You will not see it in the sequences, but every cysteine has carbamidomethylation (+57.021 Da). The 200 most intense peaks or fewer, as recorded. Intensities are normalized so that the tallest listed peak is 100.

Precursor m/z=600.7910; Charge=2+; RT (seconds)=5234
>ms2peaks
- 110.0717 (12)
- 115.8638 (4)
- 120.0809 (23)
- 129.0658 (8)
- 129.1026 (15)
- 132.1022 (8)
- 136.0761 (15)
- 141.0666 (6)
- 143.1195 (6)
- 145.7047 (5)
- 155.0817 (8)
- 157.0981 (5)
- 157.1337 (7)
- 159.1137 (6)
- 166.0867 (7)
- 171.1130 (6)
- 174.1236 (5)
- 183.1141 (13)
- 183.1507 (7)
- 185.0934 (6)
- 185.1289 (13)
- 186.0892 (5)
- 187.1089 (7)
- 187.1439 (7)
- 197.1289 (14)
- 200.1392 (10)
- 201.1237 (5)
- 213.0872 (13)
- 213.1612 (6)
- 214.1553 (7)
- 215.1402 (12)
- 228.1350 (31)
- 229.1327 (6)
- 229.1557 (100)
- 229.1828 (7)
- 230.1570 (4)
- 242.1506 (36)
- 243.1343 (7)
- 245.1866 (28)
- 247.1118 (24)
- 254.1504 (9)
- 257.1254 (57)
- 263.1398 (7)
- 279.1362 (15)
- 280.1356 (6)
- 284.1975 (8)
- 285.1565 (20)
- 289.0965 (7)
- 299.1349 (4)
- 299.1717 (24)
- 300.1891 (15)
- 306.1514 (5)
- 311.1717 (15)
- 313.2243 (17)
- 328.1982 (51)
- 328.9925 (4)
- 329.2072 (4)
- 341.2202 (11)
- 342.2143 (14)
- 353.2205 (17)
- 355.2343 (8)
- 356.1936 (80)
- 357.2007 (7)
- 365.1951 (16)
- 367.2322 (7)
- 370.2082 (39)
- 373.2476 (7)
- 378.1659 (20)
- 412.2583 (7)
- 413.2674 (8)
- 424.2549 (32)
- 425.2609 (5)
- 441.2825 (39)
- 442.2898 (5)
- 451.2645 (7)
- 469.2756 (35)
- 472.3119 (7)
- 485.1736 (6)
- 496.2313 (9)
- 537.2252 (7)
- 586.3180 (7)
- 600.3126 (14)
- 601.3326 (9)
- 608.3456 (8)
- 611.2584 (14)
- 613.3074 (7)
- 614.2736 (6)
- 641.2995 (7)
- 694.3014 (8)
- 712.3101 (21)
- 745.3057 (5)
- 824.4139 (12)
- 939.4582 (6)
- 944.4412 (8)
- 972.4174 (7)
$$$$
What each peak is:
y1 132.1022
y2 229.1557
b2 228.1350
b3 365.1951
b4 496.2313
b5 611.2584
b6 712.3101
b8 972.4174
b6-H2O 694.3014
a2 200.1392
Imm-H 110.0717
Imm-Y 136.0761
y2 iso1 230.1570
Candidate peptides:
- NIHMDTPYPI (0.99)
Mods: none
Theoretical neutral mass: 1199.5645 Da
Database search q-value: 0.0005
Protein: Dolichyl-diphosphooligosaccharide--protein glycosyltransferase subunit 1 (rpn1, Q8AYB9)
Residues: 371-380
Specificity: one end was not made by the enzyme
Residues the ladder does not order: N1-I2, P7-Y8

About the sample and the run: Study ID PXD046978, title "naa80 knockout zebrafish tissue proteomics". Sample species: Danio rerio. Experimental condition: material: gut; genotype: wild type. Protein cleavage by trypsin. Data were collected with HCD fragmentation on Orbitrap Exploris 480.